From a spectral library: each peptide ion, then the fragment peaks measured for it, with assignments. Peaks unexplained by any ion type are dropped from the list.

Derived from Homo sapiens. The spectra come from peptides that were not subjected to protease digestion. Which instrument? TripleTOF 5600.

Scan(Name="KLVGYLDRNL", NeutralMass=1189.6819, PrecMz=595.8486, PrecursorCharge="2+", peaks={136.075: (134, "imm. Y"), 402.251: (259, "y3"), 630.355: (148, "y5"), 793.409: (147, "y6"), 850.438: (1000, "y7"), 949.516: (674, "y8"), 1062.598: (405, "y9")})
ID confidence: confident, 99%

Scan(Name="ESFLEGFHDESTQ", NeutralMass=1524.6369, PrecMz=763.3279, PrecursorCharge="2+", peaks={120.080: (1000, "imm. F"), 147.075: (690, "y1"), 199.072: (775, "b2-H2O"), 217.083: (525, "b2"), 248.123: (944, "y2"), 346.139: (550, "b3-H2O"), 382.140: (385, "internal HDE"), 457.181: (445, "internal GFHD"), 716.291: (835, "y6"), 920.369: (813, "y8"), 1031.400: (519, "y9-H2O"), 1049.422: (760, "y9"), 1145.473: (563, "y10-NH3"), 1162.503: (775, "y10"), 1361.559: (492, "b12-H2O"), 1379.600: (657, "b12")})
ID confidence: confident, 99%